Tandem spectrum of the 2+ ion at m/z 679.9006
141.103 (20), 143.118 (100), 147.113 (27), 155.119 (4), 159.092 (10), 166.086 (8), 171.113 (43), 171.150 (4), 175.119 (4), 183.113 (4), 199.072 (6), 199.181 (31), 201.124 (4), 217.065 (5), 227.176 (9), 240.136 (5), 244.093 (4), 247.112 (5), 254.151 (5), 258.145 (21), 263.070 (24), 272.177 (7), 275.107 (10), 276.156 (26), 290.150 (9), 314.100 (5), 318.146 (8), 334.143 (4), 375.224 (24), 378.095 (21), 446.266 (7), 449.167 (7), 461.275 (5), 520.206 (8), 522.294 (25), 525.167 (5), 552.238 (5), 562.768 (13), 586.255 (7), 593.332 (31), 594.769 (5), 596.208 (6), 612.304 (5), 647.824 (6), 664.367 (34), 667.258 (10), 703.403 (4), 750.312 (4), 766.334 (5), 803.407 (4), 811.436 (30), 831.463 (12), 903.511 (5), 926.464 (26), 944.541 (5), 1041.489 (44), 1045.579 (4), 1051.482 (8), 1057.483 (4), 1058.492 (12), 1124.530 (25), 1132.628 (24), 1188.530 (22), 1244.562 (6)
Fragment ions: y1 at 147.113 | y4 at 461.275 | y6 at 703.403 | y7 at 831.463 | y8 at 944.541 | y10 at 1132.628 | b2 at 227.176 | a2 at 199.181
Leading candidate: LISTIQELNSIK
Confidence: probable, 90%
Calculated mass: 1357.7817 Da; Share of listed intensity explained: 13%; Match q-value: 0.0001; Precursor neutral mass: 1357.787 Da
Further peaks fit a co-eluting peptide: AVM[+15.9949]DDFAAFVEK, 2+, precursor 679.82. Ions: b2 at 171.113 | y2 at 276.156 | y3 at 375.224 | y4 at 522.294 | y5 at 593.332 | y6 at 664.367 | y7 at 811.436 | y8 at 926.464 | y9 at 1041.489 | y10 at 1188.530

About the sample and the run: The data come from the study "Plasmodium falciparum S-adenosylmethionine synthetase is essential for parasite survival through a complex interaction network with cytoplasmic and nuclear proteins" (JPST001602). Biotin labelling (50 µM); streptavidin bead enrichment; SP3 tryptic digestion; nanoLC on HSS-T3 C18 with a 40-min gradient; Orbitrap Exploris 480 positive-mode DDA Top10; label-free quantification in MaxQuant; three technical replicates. The sample: organism: Plasmodium falciparum; strain: NF54; extract: streptavidin pull-down of biotinylated proteins; method: nanoLC-MS/MS Orbitrap Exploris 480 DDA positive mode. The digesting enzyme was trypsin. Fragmentation used: HCD.